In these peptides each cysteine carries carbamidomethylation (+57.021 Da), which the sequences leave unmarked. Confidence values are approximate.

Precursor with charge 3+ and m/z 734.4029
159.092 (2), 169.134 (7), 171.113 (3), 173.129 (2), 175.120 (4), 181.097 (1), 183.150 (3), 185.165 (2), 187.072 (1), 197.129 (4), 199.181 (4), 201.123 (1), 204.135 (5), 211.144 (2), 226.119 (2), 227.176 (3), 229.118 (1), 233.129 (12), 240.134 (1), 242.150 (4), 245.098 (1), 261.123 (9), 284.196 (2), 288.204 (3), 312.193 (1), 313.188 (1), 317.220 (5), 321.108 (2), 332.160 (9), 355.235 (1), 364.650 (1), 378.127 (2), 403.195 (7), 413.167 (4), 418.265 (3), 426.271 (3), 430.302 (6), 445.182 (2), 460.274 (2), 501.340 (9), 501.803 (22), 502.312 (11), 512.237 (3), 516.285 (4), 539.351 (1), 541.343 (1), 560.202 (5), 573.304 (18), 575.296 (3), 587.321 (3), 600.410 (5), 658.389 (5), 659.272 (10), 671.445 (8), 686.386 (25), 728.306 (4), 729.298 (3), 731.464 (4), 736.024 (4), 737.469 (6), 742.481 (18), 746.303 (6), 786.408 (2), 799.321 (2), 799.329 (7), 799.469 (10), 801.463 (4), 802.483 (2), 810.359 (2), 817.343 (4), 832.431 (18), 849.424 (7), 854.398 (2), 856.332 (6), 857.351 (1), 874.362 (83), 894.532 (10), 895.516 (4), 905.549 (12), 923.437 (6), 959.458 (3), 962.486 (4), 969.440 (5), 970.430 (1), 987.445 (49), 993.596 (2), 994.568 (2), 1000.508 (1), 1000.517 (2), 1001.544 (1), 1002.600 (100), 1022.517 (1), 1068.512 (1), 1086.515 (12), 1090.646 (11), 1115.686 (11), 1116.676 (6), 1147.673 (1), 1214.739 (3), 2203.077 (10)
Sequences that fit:
1. M[+15.9949]PEADVSAGLVLPYAAVALLGK (0.99)
Mods: oxidation on M1; Precursor mass error: +2.5 ppm; Matched intensity: 68%; Backbone bonds with an ion: 18 of 21; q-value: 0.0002; From protein: Urea active transporter (SMACR_08527, A0A8S8ZB27); Protein's organism: Sordaria macrospora; Measured neutral mass: 2200.187 Da
Fragment annotation: 204.135 y2; 317.220 y3; 430.302 y4; 501.340 y5; 600.410 y6; 671.445 y7; 742.481 y8; 905.549 y9; 1002.600 y10; 501.803 y10^2+; 1115.686 y11; 1214.739 y12; 245.098 b2; 445.182 b4; 560.202 b5; 659.272 b6; 746.303 b7; 817.343 b8; 874.362 b9; 987.445 b10; 1086.515 b11; 181.097 b2-CH4SO; 799.329 b8-H2O; 810.359 b9-CH4SO; 969.440 b10-H2O; 1022.517 b11-CH4SO; 1068.512 b11-H2O; 959.458 a10; 171.113 internal-GL; 183.150 internal-LP-CO; 187.072 internal-AD; 199.181 internal-LL-CO; 211.144 internal-LP; 227.176 internal-LL; 233.129 internal-PY-CO; 242.150 internal-AGL; 261.123 internal-PY; 284.196 internal-VAL; 313.188 internal-AAVA; 332.160 internal-PYA; 355.235 internal-AVAL; 403.195 internal-PYAA; 413.167 internal-PEAD; 512.237 internal-PEADV; 573.304 internal-PYAAVA

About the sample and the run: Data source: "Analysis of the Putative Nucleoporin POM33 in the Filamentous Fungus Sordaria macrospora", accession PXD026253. The sample material stems from Sordaria macrospora. Sample details: material: mycelium; medium: biomalt maize medium (BMM), liquid; time: 3 days growth; extract: anti-TagRFP-T pulldown, in-gel tryptic digest. Proteins were cut into peptides with trypsin. Acquisition was done on Q Exactive HF. Processing: isotope clusters collapsed and converted to charge 1; other peaks left as measured.